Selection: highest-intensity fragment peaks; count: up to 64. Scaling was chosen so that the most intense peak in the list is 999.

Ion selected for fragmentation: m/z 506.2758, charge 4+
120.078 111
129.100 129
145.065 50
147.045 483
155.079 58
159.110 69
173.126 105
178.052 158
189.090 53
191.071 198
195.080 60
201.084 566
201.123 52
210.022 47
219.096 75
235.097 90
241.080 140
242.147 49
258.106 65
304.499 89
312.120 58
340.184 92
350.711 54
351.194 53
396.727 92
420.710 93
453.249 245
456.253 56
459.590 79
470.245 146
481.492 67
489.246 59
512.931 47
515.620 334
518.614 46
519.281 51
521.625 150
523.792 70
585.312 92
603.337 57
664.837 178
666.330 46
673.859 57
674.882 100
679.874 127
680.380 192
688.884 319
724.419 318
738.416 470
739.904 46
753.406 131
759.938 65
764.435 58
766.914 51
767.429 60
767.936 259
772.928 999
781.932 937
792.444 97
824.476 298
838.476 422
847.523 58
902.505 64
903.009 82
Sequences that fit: {"GHRQLSLPRFPSVSLQEA": 0.90}
Monoisotopic mass: 2021.0807 Da; Error: -3.2 ppm; Bonds covered: 8 of 17; Protein: Proline-rich protein 4 (PRR4, Q16378); Neutral mass: 2021.074 Da
Marked peaks: y2 (219.096), b3 (351.194), b6^2 (340.184), b7 (792.444), b7^2 (396.727), b12^2 (688.884), b12^3 (459.590), b13^2 (738.416), b14^2 (781.932), b14^3 (521.625), b15^2 (838.476), b16^2 (902.505), y2-H2O (201.084), b12-H2O^2 (679.874), b14-H2O^2 (772.928), internal-LS (201.123), internal-QE (258.106), internal-PRFPS (585.312), immonium F (120.078), b12-H2O^2 iso1 (680.380), b16^2 iso1 (903.009)

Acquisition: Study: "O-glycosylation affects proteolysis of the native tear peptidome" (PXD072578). The material is from Homo sapiens. Endogenous (native) tear fluid peptides were profiled to characterise circulating O-glycopeptides and how O-glycan proximity affects proteolytic cleavage. Tear fluid from two individual donors and one pooled sample was analysed label-free without enzymatic digestion. Sample preparation did not include digestion with a protease. Spectra from Orbitrap Eclipse, fragmentation method HCD.